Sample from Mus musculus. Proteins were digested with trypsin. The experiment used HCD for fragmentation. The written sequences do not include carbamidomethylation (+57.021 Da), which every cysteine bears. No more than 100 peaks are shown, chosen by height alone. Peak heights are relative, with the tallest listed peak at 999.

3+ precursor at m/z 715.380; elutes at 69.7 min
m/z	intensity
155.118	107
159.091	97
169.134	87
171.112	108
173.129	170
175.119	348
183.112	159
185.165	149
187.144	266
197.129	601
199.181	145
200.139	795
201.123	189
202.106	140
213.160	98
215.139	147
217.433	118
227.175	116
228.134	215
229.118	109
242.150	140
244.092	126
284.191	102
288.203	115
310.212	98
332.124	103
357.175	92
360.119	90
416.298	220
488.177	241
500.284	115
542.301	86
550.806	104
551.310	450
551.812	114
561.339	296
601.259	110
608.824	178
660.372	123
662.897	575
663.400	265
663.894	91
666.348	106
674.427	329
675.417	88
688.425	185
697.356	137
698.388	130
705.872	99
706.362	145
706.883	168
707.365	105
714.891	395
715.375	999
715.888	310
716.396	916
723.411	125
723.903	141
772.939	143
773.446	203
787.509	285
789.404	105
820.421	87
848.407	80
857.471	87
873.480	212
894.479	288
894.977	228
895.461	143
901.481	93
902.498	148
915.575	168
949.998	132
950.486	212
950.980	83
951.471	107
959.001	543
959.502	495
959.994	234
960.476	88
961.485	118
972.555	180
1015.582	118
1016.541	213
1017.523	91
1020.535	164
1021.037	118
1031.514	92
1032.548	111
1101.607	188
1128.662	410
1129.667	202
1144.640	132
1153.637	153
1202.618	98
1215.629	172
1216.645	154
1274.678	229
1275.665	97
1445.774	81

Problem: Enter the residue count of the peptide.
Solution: 18 residues long.

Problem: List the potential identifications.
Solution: NIENEVSTLKDQLEDLRK
Assignment confidence: very high

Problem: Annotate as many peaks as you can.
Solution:
m/z 200.139: a2
m/z 228.134: b2
m/z 357.175: b3
m/z 416.298: y3
m/z 660.372: y5
m/z 715.375: precursor+++
m/z 723.411: y12++
m/z 772.939: y13++
m/z 773.446: y6
m/z 894.479: y15++
m/z 894.977: y15++ iso1
m/z 949.998: y16-H2O++
m/z 950.486: y16-NH3++
m/z 950.980: y16-NH3++ iso1
m/z 959.001: y16++
m/z 959.502: y16++ iso1
m/z 1016.541: y8
m/z 1144.640: y9
m/z 1445.774: y12